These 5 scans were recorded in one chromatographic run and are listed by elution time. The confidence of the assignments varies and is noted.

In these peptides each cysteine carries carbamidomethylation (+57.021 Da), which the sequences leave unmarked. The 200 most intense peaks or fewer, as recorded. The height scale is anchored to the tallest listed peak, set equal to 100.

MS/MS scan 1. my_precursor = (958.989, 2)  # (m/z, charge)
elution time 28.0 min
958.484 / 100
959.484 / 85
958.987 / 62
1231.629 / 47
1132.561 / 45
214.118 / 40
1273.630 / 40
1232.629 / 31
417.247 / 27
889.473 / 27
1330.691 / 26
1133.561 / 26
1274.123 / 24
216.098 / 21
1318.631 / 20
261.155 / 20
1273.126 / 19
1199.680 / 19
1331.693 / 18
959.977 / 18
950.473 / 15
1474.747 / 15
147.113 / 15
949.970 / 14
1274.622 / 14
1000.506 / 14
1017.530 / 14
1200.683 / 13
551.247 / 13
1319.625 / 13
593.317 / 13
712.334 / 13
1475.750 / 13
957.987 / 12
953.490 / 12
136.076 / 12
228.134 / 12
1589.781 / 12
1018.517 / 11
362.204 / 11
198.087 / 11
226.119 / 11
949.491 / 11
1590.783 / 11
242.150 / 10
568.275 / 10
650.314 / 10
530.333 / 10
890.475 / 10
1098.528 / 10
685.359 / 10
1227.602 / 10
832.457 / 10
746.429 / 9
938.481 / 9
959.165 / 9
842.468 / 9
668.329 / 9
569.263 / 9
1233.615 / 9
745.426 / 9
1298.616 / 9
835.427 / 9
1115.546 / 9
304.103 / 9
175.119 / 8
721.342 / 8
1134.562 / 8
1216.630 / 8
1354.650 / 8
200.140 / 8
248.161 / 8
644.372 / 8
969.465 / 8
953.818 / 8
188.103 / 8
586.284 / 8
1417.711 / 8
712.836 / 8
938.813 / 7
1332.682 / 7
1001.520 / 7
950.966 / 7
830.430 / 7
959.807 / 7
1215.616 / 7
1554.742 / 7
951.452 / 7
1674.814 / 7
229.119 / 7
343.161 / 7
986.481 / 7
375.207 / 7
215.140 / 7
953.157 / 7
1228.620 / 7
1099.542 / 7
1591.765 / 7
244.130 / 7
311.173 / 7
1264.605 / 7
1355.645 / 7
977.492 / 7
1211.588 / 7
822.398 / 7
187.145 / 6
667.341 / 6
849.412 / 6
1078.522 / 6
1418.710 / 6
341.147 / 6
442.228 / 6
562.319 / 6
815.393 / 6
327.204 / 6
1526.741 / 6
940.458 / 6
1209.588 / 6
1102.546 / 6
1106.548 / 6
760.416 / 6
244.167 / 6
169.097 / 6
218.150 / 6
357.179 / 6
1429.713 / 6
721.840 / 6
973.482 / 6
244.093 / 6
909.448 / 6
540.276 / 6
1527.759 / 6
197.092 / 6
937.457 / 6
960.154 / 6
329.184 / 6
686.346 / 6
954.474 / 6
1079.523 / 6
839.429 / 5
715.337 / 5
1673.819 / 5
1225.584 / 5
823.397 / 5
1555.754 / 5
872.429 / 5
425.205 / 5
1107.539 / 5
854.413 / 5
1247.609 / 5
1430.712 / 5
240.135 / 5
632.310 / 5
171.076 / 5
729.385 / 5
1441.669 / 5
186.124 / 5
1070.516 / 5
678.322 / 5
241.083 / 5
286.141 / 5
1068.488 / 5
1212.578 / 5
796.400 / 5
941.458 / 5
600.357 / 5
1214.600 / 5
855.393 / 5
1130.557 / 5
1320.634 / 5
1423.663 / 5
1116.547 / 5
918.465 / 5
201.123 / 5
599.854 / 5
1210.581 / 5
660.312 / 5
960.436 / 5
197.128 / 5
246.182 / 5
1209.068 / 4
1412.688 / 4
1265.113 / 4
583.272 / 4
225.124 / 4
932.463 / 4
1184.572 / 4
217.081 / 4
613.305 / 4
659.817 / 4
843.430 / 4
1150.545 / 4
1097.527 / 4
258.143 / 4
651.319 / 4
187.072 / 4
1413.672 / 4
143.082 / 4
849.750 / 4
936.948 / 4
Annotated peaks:
y1	147.113
y2	248.161
y3	362.204
y5	562.319
b5	593.317
b10²⁺	613.305
b12-H2O²⁺	712.334
b12-H2O²⁺ 13C	712.836
b12²⁺	721.342
b12²⁺ 13C	721.840
b8-NH3	932.463
b8	949.491
precursor-NH3²⁺	949.970
precursor-NH3²⁺ 13C	950.473
precursor²⁺	958.484
precursor²⁺ 13C	958.987
precursor²⁺ 13C2	959.484
b9	1078.522
b9 13C	1079.523
b10	1225.584
b11	1354.650
b11 13C	1355.645
a12	1413.672
b12-H2O	1423.663
b12	1441.669
b13	1554.742
b13 13C	1555.754
Peptide matches: {"ARIHDLENEFESINTK selected as M+1": "low, 60%", "none of these": "low, 40%"}
Observed mass: 1915.963 Da (M+1 peak)

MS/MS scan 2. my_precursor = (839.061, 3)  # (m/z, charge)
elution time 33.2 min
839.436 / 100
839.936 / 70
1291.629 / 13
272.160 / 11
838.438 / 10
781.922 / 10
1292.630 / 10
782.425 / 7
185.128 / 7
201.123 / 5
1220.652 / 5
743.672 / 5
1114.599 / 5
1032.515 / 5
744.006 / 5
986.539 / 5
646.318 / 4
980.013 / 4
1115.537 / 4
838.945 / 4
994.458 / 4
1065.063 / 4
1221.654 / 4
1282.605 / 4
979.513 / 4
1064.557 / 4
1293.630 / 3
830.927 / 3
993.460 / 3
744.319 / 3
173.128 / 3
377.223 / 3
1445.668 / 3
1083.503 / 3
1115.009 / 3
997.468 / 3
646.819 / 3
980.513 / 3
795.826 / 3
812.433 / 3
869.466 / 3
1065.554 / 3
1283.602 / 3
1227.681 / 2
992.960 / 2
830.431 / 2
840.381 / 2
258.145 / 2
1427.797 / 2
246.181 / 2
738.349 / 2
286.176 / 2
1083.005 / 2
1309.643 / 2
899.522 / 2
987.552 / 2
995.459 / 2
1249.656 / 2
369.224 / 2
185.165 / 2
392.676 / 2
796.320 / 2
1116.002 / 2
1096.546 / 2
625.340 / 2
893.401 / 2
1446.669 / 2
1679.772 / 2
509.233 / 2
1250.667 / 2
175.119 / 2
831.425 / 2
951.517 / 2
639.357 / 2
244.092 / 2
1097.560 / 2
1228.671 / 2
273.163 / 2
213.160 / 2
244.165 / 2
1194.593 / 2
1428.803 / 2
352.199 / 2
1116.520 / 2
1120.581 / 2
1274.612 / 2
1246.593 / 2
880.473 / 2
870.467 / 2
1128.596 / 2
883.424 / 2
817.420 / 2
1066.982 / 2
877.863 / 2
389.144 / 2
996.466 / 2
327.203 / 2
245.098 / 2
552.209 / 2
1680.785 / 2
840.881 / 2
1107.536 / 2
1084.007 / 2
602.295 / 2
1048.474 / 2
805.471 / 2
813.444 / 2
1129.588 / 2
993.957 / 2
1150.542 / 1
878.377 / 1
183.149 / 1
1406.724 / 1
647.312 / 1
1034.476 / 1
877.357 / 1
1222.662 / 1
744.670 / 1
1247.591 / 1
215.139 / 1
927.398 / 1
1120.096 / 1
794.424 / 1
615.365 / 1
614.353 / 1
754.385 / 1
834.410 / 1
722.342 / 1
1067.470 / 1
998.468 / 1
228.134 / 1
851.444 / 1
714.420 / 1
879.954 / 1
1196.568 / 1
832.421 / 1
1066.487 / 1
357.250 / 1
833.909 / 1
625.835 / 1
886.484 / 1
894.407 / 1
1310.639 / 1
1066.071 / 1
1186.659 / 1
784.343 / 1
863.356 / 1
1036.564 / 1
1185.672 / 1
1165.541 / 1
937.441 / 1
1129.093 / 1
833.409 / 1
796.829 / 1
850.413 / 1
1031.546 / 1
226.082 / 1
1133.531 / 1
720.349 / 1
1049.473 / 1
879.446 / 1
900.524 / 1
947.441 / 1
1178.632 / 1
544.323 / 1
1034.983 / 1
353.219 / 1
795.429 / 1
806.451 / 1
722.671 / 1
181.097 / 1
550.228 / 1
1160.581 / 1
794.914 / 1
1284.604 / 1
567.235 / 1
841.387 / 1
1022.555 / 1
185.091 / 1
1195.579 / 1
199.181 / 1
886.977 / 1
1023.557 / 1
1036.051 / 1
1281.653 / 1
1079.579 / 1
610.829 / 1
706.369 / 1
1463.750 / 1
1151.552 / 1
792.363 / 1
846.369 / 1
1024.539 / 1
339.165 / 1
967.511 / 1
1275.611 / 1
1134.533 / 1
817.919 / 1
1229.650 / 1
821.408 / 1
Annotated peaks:
b2	185.128
y2	246.181
b3	286.176
y3	377.223
y5	639.357
y19³⁺	743.672
y19³⁺ 13C	744.006
y6	754.385
y7	883.424
y17²⁺	992.960
y17²⁺ 13C	993.460
y17²⁺ 13C2	993.957
y8	997.468
y8 13C	998.468
y18-CH4SO²⁺	1034.476
y18-CH4SO²⁺ 13C	1034.983
y18²⁺	1066.487
y18²⁺ 13C	1066.982
y19-CH4SO²⁺	1083.005
y19-CH4SO²⁺ 13C	1083.503
y19-CH4SO²⁺ 13C2	1084.007
y9	1096.546
y19²⁺	1115.009
y20-CH4SO²⁺	1133.531
y20²⁺	1165.541
y11	1282.605
y11 13C	1283.602
y11 13C2	1284.604
y12	1445.668
y12 13C	1446.669
y14	1679.772
y14 13C	1680.785
Peptide matches: {"AITPM[Oxidation]GTFPHYGEVNEDYVMVK selected as M+1": "high, 98%"}
Bond coverage: 14 of 21; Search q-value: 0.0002; Observed mass: 2514.161 Da (M+1 peak)

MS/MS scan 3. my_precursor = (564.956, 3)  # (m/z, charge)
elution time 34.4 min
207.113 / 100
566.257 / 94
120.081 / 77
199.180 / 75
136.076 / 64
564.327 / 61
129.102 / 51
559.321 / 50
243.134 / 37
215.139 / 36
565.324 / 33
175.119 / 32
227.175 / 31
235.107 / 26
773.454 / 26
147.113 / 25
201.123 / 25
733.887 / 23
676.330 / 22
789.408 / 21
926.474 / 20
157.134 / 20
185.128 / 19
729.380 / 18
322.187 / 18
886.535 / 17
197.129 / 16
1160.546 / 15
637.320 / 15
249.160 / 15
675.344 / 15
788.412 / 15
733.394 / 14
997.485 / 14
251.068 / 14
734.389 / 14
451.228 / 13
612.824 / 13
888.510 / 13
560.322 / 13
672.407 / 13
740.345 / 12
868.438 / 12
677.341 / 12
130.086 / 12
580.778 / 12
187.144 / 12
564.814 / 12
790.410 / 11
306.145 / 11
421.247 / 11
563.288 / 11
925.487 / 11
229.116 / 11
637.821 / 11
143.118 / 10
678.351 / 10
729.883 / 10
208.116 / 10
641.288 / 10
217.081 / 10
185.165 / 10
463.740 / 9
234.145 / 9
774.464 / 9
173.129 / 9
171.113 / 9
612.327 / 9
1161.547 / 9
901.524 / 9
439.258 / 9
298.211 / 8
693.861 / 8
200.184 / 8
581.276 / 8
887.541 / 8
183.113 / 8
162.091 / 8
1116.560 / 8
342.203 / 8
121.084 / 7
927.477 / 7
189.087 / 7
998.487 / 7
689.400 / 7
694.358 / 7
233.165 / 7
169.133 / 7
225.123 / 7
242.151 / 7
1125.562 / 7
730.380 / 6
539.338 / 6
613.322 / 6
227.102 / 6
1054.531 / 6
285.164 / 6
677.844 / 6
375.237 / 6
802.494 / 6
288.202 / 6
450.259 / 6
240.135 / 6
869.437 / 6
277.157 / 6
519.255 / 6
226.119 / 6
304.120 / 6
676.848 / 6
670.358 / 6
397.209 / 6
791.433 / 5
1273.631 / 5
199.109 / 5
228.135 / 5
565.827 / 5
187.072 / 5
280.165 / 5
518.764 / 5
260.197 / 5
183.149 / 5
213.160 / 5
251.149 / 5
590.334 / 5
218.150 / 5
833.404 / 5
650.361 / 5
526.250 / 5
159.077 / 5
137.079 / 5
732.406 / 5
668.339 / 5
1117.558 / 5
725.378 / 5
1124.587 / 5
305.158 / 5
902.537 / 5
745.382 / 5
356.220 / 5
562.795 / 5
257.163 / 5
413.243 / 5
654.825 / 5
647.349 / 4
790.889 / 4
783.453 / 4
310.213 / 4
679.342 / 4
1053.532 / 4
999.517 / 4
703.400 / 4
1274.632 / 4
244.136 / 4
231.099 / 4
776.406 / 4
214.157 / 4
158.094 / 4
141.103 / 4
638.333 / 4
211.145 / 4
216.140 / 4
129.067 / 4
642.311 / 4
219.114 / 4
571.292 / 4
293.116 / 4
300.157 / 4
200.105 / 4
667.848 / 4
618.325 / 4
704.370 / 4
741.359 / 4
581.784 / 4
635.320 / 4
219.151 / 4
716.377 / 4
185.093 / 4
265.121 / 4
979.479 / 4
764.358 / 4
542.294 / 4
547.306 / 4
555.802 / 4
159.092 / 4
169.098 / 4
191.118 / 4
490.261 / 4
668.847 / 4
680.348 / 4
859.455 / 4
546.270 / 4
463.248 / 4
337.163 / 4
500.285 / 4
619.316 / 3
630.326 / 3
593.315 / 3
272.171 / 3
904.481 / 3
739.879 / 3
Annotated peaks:
imm(F)	120.081
imm(F) 13C	121.084
y1-H2O	129.102
y1-NH3	130.086
imm(Y)	136.076
imm(Y) 13C	137.079
y1	147.113
y3²⁺	199.109
a2	207.113
a2 13C	208.116
y2	234.145
b2	235.107
int. ALL	298.211
b3	306.145
y3	397.209
y4	526.250
y9²⁺	580.778
y9²⁺ 13C	581.276
y10²⁺	637.320
y10²⁺ 13C	637.821
y11²⁺	693.861
y11²⁺ 13C	694.358
y12²⁺	729.380
y12²⁺ 13C	729.883
y12²⁺ 13C2	730.380
y6	740.345
y7	868.438
y7 13C	869.437
y8-H2O	979.479
y8	997.485
y8 13C	998.487
y9	1160.546
y9 13C	1161.547
y10	1273.631
y10 13C	1274.632
Peptide matches: {"SFALLYEKVDEYSK selected as M+1": "high, 99%"}
Bond coverage: 11 of 13; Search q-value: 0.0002; Observed mass: 1691.846 Da (M+1 peak)

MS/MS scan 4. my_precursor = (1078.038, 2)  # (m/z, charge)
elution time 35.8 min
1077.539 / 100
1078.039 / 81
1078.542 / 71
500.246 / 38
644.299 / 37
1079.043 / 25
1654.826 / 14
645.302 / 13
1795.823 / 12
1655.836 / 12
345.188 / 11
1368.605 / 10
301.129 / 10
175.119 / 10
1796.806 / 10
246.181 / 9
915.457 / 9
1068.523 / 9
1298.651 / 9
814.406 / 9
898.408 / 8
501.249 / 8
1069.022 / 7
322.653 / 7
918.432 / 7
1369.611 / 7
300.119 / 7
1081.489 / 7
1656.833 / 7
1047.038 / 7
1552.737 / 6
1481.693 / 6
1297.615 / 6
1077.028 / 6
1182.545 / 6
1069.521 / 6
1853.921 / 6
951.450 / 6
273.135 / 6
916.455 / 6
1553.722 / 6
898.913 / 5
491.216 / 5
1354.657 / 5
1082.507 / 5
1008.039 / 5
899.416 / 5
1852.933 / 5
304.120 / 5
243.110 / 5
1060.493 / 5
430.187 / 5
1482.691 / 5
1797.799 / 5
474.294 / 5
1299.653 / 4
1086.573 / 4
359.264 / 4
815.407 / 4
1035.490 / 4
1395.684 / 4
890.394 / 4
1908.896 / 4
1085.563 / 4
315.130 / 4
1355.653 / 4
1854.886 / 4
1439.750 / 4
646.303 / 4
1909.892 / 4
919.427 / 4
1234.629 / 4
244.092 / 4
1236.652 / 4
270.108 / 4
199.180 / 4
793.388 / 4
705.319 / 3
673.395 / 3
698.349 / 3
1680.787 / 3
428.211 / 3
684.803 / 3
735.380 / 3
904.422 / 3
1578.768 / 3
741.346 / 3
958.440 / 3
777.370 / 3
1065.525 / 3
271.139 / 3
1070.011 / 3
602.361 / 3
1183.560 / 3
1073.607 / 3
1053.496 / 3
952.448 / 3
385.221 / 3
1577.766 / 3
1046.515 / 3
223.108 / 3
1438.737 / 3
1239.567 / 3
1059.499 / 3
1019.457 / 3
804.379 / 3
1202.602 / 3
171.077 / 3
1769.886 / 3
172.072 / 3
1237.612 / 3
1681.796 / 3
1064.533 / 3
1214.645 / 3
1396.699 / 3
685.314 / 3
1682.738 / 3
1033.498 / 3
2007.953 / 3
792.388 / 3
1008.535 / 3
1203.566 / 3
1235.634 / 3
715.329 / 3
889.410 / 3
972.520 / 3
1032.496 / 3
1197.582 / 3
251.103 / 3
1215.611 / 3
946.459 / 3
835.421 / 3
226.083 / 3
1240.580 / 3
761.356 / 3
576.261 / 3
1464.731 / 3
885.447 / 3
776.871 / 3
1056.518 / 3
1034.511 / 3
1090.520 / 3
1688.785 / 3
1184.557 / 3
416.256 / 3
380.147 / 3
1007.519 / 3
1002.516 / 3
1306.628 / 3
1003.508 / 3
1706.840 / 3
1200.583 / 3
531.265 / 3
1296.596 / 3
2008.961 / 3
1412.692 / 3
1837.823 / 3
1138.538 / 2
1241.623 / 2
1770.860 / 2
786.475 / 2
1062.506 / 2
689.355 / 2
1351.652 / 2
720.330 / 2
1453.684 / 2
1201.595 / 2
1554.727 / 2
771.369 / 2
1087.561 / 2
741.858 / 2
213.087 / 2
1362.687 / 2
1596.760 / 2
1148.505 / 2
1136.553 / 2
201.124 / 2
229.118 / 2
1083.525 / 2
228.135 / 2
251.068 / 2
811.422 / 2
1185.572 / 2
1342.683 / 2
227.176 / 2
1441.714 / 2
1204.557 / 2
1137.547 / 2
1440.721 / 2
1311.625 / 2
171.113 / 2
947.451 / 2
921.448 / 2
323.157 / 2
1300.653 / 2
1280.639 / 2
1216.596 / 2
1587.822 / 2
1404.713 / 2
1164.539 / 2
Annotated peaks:
y2	246.181
int. DPS	300.119
int. AQD	315.130
y3	359.264
b3	385.221
int. LAQD	428.211
y4	474.294
b4	500.246
b4 13C	501.249
y5	602.361
y6	673.395
b12²⁺	684.803
b13²⁺	741.346
b7	771.369
b14²⁺	776.871
b14²⁺ 13C	777.370
y7	786.475
y16²⁺	885.447
b16-H2O²⁺	889.410
b16²⁺	898.408
b16²⁺ 13C	898.913
b16²⁺ 13C2	899.416
b8	918.432
y9	972.520
a9	1053.496
precursor-H2O²⁺	1068.523
precursor-H2O²⁺ 13C	1069.022
precursor-H2O²⁺ 13C2	1069.521
precursor²⁺	1077.539
precursor²⁺ 13C	1078.039
precursor²⁺ 13C2	1078.542
precursor²⁺ 13C3	1079.043
b9	1081.489
b10-H2O	1164.539
b10	1182.545
y11	1236.652
b11	1239.567
b11 13C	1240.580
b12	1368.605
b12 13C	1369.611
b13	1481.693
b13 13C	1482.691
b14	1552.737
y15	1654.826
y15 13C	1655.836
y15 13C2	1656.833
b15	1680.787
b15 13C	1681.796
y16	1769.886
b16	1795.823
b17	1908.896
b17 13C	1909.892
b18	2007.953
b18 13C	2008.961
Peptide matches: {"IRDDPSSFYTGELAQDIVK selected as M+1": "high, 99%"}
Bond coverage: 14 of 18; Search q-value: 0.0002; Observed mass: 2154.061 Da (M+1 peak)

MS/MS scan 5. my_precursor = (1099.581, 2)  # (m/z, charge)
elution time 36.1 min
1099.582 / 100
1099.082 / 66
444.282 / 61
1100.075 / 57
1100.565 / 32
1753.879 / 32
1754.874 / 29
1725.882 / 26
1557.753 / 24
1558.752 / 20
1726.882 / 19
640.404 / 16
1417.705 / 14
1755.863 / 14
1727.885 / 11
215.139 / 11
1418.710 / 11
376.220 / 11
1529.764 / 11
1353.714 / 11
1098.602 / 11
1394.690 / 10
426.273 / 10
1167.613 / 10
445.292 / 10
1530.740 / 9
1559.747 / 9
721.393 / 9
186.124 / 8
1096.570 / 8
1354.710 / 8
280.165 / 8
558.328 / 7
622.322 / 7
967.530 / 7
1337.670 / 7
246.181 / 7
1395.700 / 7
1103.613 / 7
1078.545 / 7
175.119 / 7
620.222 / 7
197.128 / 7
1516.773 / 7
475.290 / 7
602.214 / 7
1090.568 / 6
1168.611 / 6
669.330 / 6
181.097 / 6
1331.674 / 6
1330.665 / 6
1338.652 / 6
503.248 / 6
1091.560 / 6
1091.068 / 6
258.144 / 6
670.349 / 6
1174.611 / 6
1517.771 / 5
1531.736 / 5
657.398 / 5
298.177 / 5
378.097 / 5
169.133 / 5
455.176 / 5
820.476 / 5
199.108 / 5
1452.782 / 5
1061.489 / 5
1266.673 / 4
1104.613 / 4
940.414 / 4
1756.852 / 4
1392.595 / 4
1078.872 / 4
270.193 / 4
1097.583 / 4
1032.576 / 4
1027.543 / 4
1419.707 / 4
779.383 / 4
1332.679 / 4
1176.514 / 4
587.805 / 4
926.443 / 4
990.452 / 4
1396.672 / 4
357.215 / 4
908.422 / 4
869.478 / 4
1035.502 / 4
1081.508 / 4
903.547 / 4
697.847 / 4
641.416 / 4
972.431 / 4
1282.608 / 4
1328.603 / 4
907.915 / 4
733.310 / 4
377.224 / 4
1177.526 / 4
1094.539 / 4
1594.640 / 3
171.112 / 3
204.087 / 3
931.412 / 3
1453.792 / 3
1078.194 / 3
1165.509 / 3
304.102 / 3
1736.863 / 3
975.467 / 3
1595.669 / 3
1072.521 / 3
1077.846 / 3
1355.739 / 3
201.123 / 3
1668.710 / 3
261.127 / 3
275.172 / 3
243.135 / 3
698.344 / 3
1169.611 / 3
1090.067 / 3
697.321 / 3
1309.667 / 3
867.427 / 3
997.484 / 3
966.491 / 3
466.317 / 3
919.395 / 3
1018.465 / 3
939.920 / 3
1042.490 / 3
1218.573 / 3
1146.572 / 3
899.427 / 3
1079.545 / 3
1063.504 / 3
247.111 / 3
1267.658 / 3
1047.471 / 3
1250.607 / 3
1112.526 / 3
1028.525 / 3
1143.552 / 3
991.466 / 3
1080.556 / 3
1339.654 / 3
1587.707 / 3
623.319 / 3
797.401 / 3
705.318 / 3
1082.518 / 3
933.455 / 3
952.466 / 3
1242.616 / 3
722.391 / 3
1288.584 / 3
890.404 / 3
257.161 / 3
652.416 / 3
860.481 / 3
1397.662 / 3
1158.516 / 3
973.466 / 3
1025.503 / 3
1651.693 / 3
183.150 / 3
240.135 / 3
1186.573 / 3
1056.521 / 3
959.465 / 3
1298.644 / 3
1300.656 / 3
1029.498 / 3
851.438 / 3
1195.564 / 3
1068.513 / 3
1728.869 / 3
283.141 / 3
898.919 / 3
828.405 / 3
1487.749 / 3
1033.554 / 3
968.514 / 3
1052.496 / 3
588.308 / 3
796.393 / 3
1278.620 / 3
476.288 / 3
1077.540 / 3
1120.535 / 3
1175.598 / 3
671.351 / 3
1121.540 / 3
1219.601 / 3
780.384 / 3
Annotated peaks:
y2	246.181
b2	270.193
int. VPT-H2O	280.165
int. VPT	298.177
y4-H2O	426.273
y4	444.282
b4	466.317
b10²⁺	587.805
b10²⁺ 13C	588.308
y6	640.404
b6	652.416
b11²⁺	669.330
b12²⁺	697.847
b12²⁺ 13C	698.344
b13²⁺	779.383
y8	860.481
b9	1027.543
precursor-H2O²⁺	1090.067
precursor-NH3²⁺	1090.568
precursor-NH3²⁺ 13C	1091.068
precursor²⁺	1099.082
precursor²⁺ 13C	1099.582
precursor²⁺ 13C2	1100.075
b10	1174.611
a11	1309.667
b11	1337.670
b12	1394.690
b12 13C	1395.700
a13	1529.764
b13	1557.753
b13 13C	1558.752
b13 13C2	1559.747
a15	1725.882
a15 13C	1726.882
a15 13C2	1727.885
b15-NH3	1736.863
b15	1753.879
b15 13C	1754.874
b15 13C2	1755.863
b15 13C3	1756.852
Peptide matches: {"RIPVSVTCNFYGYPVPTVK selected as M+1": "fairly high, 90%"}
Bond coverage: 10 of 18; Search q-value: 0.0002; Observed mass: 2197.147 Da (M+1 peak)

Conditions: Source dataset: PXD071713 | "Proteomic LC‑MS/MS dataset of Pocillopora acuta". The analysed material came from Pocillopora acuta. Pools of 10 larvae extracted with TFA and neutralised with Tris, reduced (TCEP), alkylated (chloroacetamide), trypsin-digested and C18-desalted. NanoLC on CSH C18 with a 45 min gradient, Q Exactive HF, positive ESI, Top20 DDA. Conditions of this sample: material: whole larvae (pool of 10); time: planula larva. Proteolysis: trypsin. MS2 spectra: HCD, acquired on Q Exactive HF.